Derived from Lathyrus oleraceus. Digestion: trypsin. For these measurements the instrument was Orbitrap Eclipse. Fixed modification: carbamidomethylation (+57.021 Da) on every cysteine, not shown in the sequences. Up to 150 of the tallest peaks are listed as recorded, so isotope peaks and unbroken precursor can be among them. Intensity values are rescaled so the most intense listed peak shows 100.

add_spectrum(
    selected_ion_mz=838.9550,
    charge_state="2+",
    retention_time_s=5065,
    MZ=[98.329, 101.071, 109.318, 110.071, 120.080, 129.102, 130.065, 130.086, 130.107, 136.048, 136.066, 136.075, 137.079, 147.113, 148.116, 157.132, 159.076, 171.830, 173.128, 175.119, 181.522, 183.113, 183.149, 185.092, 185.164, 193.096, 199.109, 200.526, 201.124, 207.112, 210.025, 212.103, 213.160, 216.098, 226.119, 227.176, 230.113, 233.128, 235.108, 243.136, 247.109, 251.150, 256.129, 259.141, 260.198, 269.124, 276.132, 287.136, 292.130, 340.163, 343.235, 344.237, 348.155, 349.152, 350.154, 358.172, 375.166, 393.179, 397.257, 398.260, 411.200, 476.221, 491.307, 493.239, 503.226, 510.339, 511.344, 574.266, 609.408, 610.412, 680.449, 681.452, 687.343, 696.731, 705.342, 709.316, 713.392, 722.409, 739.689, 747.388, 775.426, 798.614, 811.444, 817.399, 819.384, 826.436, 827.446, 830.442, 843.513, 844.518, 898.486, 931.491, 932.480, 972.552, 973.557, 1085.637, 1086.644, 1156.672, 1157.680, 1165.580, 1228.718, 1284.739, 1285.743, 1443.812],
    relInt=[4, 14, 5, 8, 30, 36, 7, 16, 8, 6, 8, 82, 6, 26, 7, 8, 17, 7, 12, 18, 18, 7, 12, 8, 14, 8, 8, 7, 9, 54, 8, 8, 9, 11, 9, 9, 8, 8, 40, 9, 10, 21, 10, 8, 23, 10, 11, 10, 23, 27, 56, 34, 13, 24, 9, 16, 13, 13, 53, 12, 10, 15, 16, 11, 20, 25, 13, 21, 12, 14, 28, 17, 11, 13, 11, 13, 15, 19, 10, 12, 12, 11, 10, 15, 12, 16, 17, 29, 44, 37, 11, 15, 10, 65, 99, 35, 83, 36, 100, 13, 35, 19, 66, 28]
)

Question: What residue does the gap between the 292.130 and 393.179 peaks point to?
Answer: The match is threonine (T): gap 101.049, residue mass 101.048.

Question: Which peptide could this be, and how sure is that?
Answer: YAGTGAAIEYAVLHLK (99%)

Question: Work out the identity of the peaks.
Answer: Y immonium at 136.075, y8 at 972.552, a2 at 207.112, y3 at 397.257, y7 at 843.513, b2 at 235.108, y7 iso1 at 844.518, y1-18 at 129.102, y10 at 1156.672, y9 at 1085.637, precursor-17(2+) at 830.442, y6 at 680.449, y1 at 147.113, y4 at 510.339, b3 at 292.130, y2 at 260.198, b7-18 at 574.266, b6-18 at 503.226, y12 at 1284.739, y6 iso1 at 681.452, y1-17 at 130.086, y14-17(2+) at 713.392, y4 iso1 at 511.344, b4-18 at 375.166, b4 at 393.179, y3 iso1 at 398.260, y5 at 609.408, int. GTG at 216.098, b8-18 at 687.343, int. AGTG at 287.136, int. AGT at 230.113, y1-18 iso1 at 130.107, int. AGT-18 at 212.103, H immonium at 110.071, y1 iso1 at 148.116, Y immonium iso1 at 137.079